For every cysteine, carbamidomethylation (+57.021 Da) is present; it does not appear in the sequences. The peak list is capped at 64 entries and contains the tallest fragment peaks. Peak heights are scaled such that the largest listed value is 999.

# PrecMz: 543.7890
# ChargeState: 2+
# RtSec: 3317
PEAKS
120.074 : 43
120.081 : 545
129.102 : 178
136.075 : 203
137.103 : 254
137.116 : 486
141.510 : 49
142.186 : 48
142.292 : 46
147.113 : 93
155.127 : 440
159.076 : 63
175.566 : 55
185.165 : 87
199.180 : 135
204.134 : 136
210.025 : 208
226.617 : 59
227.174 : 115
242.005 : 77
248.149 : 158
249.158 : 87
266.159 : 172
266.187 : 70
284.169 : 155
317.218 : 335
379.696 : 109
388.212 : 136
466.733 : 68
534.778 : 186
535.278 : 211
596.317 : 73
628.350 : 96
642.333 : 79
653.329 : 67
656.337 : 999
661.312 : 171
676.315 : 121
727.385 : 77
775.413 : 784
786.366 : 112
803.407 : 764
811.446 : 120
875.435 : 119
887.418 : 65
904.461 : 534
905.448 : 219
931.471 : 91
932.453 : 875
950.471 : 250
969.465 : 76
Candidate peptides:
1) VR[+10.0083]EFNFEK[+8.0142]: fairly confident, 95%
Formula: C37[13C]12H73N7[15N]6O14
Calculated mass: 1085.5625 Da
Precursor error: +0.9 ppm
Intensity explained: 55%
Bonds covered: 4 of 7
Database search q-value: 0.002
Measured neutral mass: 1085.563 Da
Peaks accounted for: y1+ = 155.127 | y2+ = 284.169 | b2+ = 266.187 | b5+ = 656.337 | b6+ = 803.407 | b7+ = 932.453 | b7++ = 466.733 | y1-H2O+ = 137.116 | y2-H2O+ = 266.159 | b2-NH3+ = 249.158 | a6+ = 775.413 | prec-H2O++ = 534.778 | prec-NH3++ = 535.278 | imm F = 120.081

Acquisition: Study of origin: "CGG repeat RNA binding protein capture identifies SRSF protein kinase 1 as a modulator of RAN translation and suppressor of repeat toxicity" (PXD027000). Sample species: Homo sapiens. Conditions of this sample: strain: HEK293T; material: cells; extract: FLAG pull-down of PP7-tagged RNA. Protease used: trypsin. The instrument in this experiment was Orbitrap Fusion; ions were fragmented by HCD.